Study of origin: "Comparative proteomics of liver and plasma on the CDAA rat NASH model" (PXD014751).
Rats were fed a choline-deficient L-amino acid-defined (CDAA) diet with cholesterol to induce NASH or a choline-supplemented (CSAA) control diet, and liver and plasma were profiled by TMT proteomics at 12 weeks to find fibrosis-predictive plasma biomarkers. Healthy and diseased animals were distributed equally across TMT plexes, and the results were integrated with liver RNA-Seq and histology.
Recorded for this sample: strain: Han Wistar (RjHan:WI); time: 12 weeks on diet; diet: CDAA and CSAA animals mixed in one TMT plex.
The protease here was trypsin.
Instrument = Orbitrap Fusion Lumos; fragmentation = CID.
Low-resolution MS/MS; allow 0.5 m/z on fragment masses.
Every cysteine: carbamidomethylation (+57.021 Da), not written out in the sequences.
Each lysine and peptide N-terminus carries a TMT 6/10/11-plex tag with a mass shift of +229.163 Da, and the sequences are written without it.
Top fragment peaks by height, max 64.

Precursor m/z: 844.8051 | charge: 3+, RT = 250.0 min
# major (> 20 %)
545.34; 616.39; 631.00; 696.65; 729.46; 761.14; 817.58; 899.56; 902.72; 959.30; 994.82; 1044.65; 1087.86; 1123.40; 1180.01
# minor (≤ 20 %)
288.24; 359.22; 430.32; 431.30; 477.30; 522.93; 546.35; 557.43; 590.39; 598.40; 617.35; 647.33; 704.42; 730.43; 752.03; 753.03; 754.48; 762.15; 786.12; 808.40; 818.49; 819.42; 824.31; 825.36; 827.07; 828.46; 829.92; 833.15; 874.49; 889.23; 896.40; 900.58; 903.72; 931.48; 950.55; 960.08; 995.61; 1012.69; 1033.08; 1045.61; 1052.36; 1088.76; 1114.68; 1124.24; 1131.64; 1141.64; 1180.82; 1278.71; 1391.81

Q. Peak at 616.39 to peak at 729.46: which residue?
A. Gap: 113.07 | Match: leucine or isoleucine (L/I) | Residue mass: 113.08

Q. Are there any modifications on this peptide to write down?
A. Yes (oxidation on M1).

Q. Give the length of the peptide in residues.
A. Number of residues: 22.

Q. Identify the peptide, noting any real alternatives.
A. M[Oxidation]VNNLGGLSFLELGIIADAAIR (confidence 99%)

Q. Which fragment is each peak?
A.
y2 288.24
y3 359.22
y4 430.32
y5 545.34
y6 616.39
y7 729.46
y9 899.56
y10 1012.69
y11 1141.64
y16++ 829.92
b3 590.39
b4 704.42
b6 874.49
b7 931.48
b8 1044.65
b9 1131.64
b10 1278.71
b11 1391.81
b11++ 696.65
b12++ 761.14
b15++ 902.72
b16++ 959.30
b17++ 994.82
b19++ 1087.86
b20++ 1123.40
b21++ 1180.01
y6-H2O 598.40
b12-H2O++ 752.03
b13++ or b5 817.58
y4 isotope 431.30
y5 isotope 546.35
y6 isotope 617.35
y7 isotope 730.43
y9 isotope 900.58
b8 isotope 1045.61

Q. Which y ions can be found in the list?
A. y2, y3, y4, y5, y6, y7, y9, y10, y11 and y16.

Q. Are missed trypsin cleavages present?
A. No missed cleavages.

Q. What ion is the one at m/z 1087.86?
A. The annotation at m/z 1087.86 is b19++, which stands for the first 19 residues (MVNNLGGLSFLELGIIADA), charge 2+.

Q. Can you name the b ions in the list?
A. b3, b4, b6, b7, b8, b9, b10, b11, b12, b15, b16, b17, b19, b20 and b21.